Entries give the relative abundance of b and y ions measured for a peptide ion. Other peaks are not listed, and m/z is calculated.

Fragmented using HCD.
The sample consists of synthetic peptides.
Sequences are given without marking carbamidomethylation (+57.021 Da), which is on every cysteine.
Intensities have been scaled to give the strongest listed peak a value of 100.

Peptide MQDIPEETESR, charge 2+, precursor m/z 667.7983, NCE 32
175.119	2	y1
260.106	19	b2
262.151	5	y2
375.133	54	b3
391.194	1	y3
424.193	4	y7^2
480.735	1	y8^2
488.217	3	b4
492.241	4	y4
621.284	5	y5
750.326	3	y6
847.379	100	y7
960.463	8	y8
1075.490	21	y9
1203.549	1	y10

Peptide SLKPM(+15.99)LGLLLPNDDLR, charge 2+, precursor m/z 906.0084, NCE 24
175.119	6	y1
201.123	4	b2
288.203	66	y2
329.218	13	b3
403.230	16	y3
426.271	3	b4
518.257	2	y4
573.307	4	b5
632.300	1	y5
686.391	13	b6
729.353	75	y6
741.903	100	y13^2
743.412	3	b7
805.950	46	y14^2
842.437	36	y7
856.496	9	b8
955.521	24	y8
969.580	13	b9
1068.605	8	y9
1082.664	23	b10
1125.626	25	y10
1238.710	10	y11
1385.746	3	y12
1408.787	4	b13
1482.798	69	y13
1523.814	19	b14

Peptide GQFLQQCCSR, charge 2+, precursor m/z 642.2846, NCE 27
175.119	7	y1
186.087	84	b2
262.151	9	y2
333.156	71	b3
419.668	9	y6^2
422.182	14	y3
446.240	13	b4
476.210	11	y7^2
549.745	27	y8^2
574.298	5	b5
582.212	37	y4
702.357	2	b6
710.271	70	y5
838.329	100	y6
951.414	63	y7
1098.482	58	y8

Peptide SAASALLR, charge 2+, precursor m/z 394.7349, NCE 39
159.076	98	b2
175.119	100	y1
230.114	19	b3
288.203	16	y2
401.287	21	y3
472.324	34	y4
559.356	73	y5
630.393	90	y6
701.430	6	y7

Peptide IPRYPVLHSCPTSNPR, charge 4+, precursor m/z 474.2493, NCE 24
175.119	3	y1
211.144	2	b2
237.127	1	y4^2
272.172	9	y2
336.177	4	y6^2
363.719	2	b6^2
386.215	11	y3
408.550	3	b10^3
440.901	4	b11^3
455.563	5	y12^3
473.247	30	y4
474.583	100	b12^3
530.309	2	b4
532.306	2	b9^2
541.608	2	b14^3
574.294	4	y5
594.302	46	y15^3
612.321	20	b10^2
671.347	4	y6
682.841	2	y12^2
711.372	2	b12^2
726.430	2	b6
839.514	2	b7

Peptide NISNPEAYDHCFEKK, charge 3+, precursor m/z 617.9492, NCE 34
147.113	100	y1
228.134	41	b2
275.208	25	y2
276.163	9	y4^2
563.753	8	y8^2
711.349	14	y5
712.319	68	y11^2
812.857	24	y13^2
848.408	31	y6
963.435	19	y7
1126.499	14	y8
1197.536	23	y9
1423.631	11	y11